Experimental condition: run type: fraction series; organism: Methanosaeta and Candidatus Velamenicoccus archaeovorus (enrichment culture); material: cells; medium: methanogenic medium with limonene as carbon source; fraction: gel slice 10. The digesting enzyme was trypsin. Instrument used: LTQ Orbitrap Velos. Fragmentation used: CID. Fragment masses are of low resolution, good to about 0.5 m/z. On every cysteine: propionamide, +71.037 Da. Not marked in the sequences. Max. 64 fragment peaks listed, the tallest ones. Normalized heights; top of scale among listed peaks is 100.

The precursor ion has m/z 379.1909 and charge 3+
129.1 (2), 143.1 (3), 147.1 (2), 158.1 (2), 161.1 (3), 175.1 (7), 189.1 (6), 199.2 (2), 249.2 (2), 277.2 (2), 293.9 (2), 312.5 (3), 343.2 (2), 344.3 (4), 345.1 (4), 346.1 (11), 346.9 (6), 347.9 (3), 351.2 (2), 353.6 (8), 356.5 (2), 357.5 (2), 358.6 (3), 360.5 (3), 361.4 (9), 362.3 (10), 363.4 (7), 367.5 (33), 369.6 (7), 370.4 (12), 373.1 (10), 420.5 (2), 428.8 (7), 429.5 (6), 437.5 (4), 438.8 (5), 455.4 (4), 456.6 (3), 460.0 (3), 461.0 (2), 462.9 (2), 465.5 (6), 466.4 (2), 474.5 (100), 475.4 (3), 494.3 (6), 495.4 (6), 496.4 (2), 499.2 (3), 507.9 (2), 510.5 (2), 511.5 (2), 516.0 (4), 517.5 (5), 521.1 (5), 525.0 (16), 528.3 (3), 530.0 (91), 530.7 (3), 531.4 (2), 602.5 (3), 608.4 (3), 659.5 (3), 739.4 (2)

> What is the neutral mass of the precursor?
Neutral mass: 1134.551 Da; formula: (m/z − 1.00728) × 3.

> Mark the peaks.
y4 = 494.3 | y5 = 608.4 | y6 = 739.4 | y6 2+ = 370.4 | y8 2+ = 474.5 | y9 2+ = 525.0 | b2 = 189.1 | b5 = 528.3 | y6-H2O 2+ = 361.4 | a2 = 161.1 | precursor-H2O 3+ = 373.1

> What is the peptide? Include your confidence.
STAHMNSFIK - very strong

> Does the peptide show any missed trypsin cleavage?
The peptide contains none.